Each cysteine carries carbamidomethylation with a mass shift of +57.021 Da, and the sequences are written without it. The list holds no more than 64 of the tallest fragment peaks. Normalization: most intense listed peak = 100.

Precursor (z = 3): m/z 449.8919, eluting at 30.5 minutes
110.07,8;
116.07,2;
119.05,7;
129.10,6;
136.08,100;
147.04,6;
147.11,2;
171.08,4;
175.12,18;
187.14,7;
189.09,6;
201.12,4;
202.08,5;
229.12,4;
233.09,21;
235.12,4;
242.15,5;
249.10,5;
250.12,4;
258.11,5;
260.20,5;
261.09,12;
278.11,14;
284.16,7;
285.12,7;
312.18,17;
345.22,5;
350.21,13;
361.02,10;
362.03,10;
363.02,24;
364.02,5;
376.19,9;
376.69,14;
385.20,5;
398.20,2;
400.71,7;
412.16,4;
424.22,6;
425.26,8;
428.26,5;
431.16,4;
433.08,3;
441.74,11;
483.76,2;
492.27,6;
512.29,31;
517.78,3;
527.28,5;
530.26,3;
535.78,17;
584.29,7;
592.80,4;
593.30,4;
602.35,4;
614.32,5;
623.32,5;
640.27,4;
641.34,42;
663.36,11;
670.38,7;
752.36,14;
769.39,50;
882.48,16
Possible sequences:
1) YNSTIQESLHR (0.99)
PTMs: none
Calculated monoisotopic mass: 1346.6579 Da
Precursor error: -3.0 ppm
Share of listed intensity explained: 67%
Cleavages seen: 10 of 10
From protein: Transmembrane protease serine 13 (TMPRSS13, Q9BYE2)
Residues: 291-301
Observed mass: 1346.654 Da
Peaks accounted for: 175.12: y1 +R, 312.18: y2 +H, 425.26: y3 +L, 512.29: y4 +S, 641.34: y5 +E, 769.39: y6 +Q, 385.20: y6^2, 882.48: y7 +I, 441.74: y7^2, 492.27: y8^2 +T, 535.78: y9^2 +S, 592.80: y10^2 +N, 278.11: b2 +YN, 623.32: y5-18, 752.36: y6-17, 376.19: y6-18^2, 376.69: y6-17^2, 483.76: y8-17^2, 584.29: y10-17^2, 261.09: b2-17, 250.12: a2, 171.08: int(ST-18), 189.09: int(ST), 201.12: int(SL), 202.08: int(NS), 242.15: int(IQ), 258.11: int(QE), 110.07: Imm-H, 136.08: Imm-Y, 593.30: y10^2+i

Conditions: Sample: Homo sapiens. The peptides come from proteins digested with trypsin. How were the ions fragmented? By HCD.